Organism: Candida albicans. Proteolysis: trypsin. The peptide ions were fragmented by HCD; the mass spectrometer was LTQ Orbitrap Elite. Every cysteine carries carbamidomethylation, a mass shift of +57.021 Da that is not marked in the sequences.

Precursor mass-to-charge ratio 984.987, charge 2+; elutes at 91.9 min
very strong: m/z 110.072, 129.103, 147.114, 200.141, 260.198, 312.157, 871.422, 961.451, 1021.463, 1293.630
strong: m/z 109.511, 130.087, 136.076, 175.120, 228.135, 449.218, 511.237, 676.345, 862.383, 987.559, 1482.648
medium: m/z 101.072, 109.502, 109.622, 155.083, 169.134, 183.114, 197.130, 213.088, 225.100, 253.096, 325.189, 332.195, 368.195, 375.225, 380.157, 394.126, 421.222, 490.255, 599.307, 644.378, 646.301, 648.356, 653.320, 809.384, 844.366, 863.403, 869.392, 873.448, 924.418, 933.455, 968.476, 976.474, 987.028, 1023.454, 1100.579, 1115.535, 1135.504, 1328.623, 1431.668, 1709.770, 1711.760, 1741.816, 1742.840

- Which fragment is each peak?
  147.114: y1, 260.198: y2, 375.225: y3, 490.255: y4, 653.320: y5, 869.392: y7, 1293.630: y11, 871.422: y15++, 228.135: b2, 325.189: b3, 676.345: b6, 1100.579: b10, 1709.770: b15, 129.103: y1-H2O, 130.087: y1-NH3, 200.141: a2, 976.474: parent-NH3++, 169.134: int(PV-CO), 197.130: int(PV), 213.088: int(PD), 225.100: int(DH-CO), 253.096: int(DH), 312.157: int(PVD), 394.126: int(YDD), 449.218: int(PVDH), 110.072: imm. H, 136.076: imm. Y

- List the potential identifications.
  NLPVDHPDLVSEYDDIK (99%)

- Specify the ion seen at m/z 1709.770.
  The signal at m/z 1709.770 is annotated b15: the first 15 residues (NLPVDHPDLVSEYDD), charge 1+.

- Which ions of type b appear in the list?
  b2, b3, b6, b10 and b15.

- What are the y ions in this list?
  y1, y2, y3, y4, y5, y7, y11 and y15.